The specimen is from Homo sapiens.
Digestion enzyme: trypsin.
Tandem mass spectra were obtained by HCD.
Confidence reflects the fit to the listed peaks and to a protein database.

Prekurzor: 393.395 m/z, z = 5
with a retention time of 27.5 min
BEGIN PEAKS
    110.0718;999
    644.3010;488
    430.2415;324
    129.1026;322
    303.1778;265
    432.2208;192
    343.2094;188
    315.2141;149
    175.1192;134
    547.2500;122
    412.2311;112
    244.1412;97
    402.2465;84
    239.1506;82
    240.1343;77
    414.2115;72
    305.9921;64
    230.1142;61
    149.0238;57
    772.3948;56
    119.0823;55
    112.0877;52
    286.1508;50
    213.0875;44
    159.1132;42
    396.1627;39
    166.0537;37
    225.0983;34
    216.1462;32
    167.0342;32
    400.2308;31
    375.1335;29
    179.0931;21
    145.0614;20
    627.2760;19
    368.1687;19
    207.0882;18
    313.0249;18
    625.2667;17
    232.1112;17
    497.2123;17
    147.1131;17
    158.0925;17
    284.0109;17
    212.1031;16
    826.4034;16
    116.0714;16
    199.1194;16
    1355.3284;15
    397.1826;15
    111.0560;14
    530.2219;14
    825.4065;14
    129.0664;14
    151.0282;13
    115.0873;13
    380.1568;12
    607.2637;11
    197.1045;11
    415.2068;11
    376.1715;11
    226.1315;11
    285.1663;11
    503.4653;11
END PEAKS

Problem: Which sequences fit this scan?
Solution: RSVSHGSNHTQKPDEQR
Est. probability: 99%

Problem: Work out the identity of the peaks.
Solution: 110.07: immonium H; 644.30: y5; 430.24: b4; 303.18: y2; 432.22: y3; 343.21: b3; 315.21: a3; 175.12: y1; 547.25: y4; 412.23: b4-H2O; 244.14: b2; 402.25: a4; 414.21: y3-H2O; 230.11: int. TQ; 772.39: y6; 112.09: immonium R-NH3; 286.15: y2-NH3; 213.09: int. PD; 396.16: int. HGSN; 225.10: int. SH; 216.15: a2; 145.06: int. GS; 627.28: y5-NH3; 207.09: int. SH-H2O; 158.09: y1-NH3; 212.10: int. TQ-H2O; 530.22: y4-NH3; 197.10: int. SH-CO; 226.13: b2-H2O; 285.17: y2-H2O

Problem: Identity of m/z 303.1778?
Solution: The ion y2 accounts for m/z 303.1778: the last 2 residues (QR), charge 1+.